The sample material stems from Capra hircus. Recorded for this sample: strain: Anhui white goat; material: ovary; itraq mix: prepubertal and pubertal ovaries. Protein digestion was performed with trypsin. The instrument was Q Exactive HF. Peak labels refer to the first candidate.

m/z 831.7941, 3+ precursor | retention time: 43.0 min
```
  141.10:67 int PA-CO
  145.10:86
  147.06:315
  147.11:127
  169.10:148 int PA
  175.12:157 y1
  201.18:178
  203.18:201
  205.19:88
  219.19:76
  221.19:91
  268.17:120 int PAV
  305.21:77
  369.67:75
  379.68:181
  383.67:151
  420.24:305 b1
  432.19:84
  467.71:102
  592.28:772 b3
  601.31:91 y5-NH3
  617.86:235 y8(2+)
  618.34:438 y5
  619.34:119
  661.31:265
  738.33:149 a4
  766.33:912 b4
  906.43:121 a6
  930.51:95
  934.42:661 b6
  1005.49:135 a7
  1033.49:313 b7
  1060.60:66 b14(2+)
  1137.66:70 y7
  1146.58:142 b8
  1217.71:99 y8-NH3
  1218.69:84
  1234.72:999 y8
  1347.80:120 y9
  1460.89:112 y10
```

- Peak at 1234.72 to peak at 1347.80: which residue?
  gap=113.08; residue=leucine or isoleucine (L/I); residue mass=113.08

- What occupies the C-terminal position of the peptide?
  Arginine, symbol R.

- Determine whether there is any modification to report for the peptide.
  Yes, as follows: an iTRAQ 8-plex tag on the N-terminus, propionamide on C4 and an iTRAQ 8-plex tag on K12.

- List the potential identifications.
  (itraq8)-DGDC(pam)PAVLIPSK(itraq8)PFAQR
Certainty: highly likely, 90%
Other candidates: -

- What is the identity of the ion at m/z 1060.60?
  You are looking at b14(2+) at m/z 1060.60, which corresponds to the first 14 residues (DGDCPAVLIPSKPF), charge 2+.

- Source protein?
  Choline transporter-like protein (A0A8C2NMN7), residues 155 to 171; the same sequence is also encoded elsewhere (other genes: 3).

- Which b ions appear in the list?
  b1, b3, b4, b6, b7, b8 and b14.